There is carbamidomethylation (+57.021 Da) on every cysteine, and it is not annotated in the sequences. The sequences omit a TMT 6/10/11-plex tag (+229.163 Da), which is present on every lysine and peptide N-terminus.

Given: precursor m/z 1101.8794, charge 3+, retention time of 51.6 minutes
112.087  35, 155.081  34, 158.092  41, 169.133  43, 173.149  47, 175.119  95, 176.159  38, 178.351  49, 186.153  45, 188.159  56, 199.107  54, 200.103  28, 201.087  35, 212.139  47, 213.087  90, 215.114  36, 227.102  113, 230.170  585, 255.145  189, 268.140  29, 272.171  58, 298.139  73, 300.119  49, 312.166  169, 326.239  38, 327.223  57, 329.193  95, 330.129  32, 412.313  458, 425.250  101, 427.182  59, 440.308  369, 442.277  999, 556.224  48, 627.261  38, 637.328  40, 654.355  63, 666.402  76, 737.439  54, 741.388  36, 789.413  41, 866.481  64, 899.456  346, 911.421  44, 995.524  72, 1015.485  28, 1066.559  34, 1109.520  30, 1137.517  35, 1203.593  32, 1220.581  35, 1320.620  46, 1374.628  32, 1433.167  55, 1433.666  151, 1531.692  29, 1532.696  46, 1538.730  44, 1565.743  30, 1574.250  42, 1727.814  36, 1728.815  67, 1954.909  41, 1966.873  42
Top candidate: PIPEAEEAQRPEPVGTSSNADSASPDLGPR
Posterior probability: 99%
Modifications: only the fixed ones
Calculated monoisotopic mass: 3302.6218 Da
Mass error: -1.6 ppm
Share of listed intensity explained: 81%
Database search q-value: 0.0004
Protein match: Epidermal growth factor receptor kinase substrate 8-like protein 1 (EPS8L1, Q8TE68)
Protein positions: 216-245
Protein's organism: Homo sapiens
Measured neutral mass: 3302.616 Da
Residues the ladder does not order: P3-E4, Q9-E12, P13-V14, G15-D21, S22-A23, P25-D26
Matched peaks:
immonium R-NH3: 112.087
internal GP: 155.081
y1-NH3: 158.092
y1: 175.119
internal PE-CO: 199.107
internal AQ: 200.103
internal EA: 201.087
internal PD: 213.087
internal PE: 227.102
tag ion: 230.170
y2-NH3: 255.145
y2: 272.171
internal PEA: 298.139
internal SPD: 300.119
y3-NH3: 312.166
b1: 327.223
y3: 329.193
internal EAE: 330.129
a2: 412.313
y4-NH3: 425.250
internal PEAE: 427.182
b2: 440.308
y4: 442.277
internal PEAEE: 556.224
internal PEAEEA: 627.261
y6-NH3: 637.328
y6: 654.355
b4: 666.402
b5: 737.439
y7: 741.388
b6: 866.481
y9: 899.456
b7: 995.524
b8: 1066.559
y16: 1531.692
y16+i: 1532.696
y18: 1727.814
y18+i: 1728.815

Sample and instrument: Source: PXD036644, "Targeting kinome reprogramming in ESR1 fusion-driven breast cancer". The study's record names Homo sapiens and Mus musculus. Sample details: material: patient-derived xenograft tumor; clinical group: ER-positive breast cancer; fraction: 05. The proteins underwent trypsin digestion. Instrument = LTQ Orbitrap; fragmentation = HCD.